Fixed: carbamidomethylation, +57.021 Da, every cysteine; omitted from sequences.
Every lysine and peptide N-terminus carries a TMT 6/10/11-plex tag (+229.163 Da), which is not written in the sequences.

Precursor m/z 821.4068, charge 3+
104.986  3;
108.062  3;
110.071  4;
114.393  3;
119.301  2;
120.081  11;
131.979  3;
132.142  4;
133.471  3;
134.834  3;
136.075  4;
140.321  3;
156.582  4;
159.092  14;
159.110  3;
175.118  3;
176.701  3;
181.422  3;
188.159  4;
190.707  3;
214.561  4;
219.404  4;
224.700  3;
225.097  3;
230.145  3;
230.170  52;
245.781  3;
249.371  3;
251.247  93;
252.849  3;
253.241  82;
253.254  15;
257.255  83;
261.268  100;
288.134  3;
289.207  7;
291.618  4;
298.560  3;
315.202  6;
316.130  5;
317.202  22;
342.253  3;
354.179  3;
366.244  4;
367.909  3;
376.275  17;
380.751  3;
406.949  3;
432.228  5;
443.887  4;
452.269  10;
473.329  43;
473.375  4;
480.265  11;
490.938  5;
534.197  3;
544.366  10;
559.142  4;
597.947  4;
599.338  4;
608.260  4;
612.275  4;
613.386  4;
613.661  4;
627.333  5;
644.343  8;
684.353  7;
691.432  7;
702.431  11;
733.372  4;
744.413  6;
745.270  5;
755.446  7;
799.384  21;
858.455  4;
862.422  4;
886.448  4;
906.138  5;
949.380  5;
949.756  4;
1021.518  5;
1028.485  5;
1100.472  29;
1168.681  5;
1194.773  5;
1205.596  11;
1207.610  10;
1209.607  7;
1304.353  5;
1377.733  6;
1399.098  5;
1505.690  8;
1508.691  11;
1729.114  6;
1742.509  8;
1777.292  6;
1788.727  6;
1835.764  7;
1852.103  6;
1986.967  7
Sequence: SYFGDGEDAREWEFAPK (99%)
PTMs: only the fixed ones | Elemental formula: C107[13C]8H162N24[15N]2O34 | Precursor mass error: +1.2 ppm | Bond coverage: 10 of 16 | From protein: Dynein heavy chain, axonemal (MGAL_10B018576, A0A8B6FGA8) | Organism: Mytilus galloprovincialis | Precursor neutral mass: 2461.199 Da | Order not fixed by the main ion series: G6-D8, A9-E13
Fragment annotation: 376.275 y1, 473.329 y2, 544.366 y3, 691.432 y4, 317.202 b1, 480.265 b2, 627.333 b3, 684.353 b4, 799.384 b5, 1100.472 b8, 289.207 a1, 452.269 a2, 599.338 a3, 120.081 imm(F), 136.075 imm(Y), 159.092 imm(W), 230.170 whole tag

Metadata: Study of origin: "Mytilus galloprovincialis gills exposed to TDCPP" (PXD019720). The sample is from Mytilus galloprovincialis. Sample details: run type: fraction series; material: gills; mixed conditions: control, solvent control (acetone) and TDCPP 10 µg/L at 7 and 28 days; extract: high pH reversed-phase peptide fraction; fraction: fraction 4. The protease used was trypsin. Instrument used: LTQ Orbitrap Elite.